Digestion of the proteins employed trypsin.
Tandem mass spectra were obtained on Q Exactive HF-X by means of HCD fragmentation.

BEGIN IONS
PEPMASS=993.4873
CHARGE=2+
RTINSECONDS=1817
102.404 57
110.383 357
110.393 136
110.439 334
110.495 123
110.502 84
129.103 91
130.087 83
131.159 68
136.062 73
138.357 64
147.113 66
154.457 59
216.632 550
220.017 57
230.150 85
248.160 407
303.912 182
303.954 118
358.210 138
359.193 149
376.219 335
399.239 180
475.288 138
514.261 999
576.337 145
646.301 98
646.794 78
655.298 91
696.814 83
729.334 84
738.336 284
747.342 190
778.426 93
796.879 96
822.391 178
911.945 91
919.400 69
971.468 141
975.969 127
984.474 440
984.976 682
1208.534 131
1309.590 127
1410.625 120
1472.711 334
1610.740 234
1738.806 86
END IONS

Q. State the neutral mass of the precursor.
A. A neutral mass of 1984.960 Da follows from (m/z − 1.00728) × 2.

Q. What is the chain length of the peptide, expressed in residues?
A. Residues: 19.

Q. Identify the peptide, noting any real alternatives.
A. RLEN[+0.9840]GSSSSSTTTTTVQTK
Confidence in the match: confident

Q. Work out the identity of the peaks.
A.
b4 514.26
precursor-NH3^2+ 984.98
precursor-H2O^2+ 984.47
y2 248.16
y3 376.22
y15 1472.71
b16 1610.74
b15-H2O^2+ 747.34
b3 399.24
y3-NH3 359.19
y5 576.34
y3-H2O 358.21
y4 475.29
b12 1208.53
b13 1309.59
b14 1410.63
b13-H2O^2+ 646.30
b16-H2O^2+ 796.88
y7 778.43
b13^2+ 655.30
y1-H2O 129.10
b17 1738.81
y2-H2O 230.15
y1-NH3 130.09
b14-H2O^2+ 696.81
b13-NH3^2+ 646.79
b9 919.40
y1 147.11

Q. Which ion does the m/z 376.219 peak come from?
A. The peak at m/z 376.219 comes from y3, that is, the last 3 residues (QTK), charge 1+.

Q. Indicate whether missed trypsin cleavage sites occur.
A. Uncut after R1; total 1.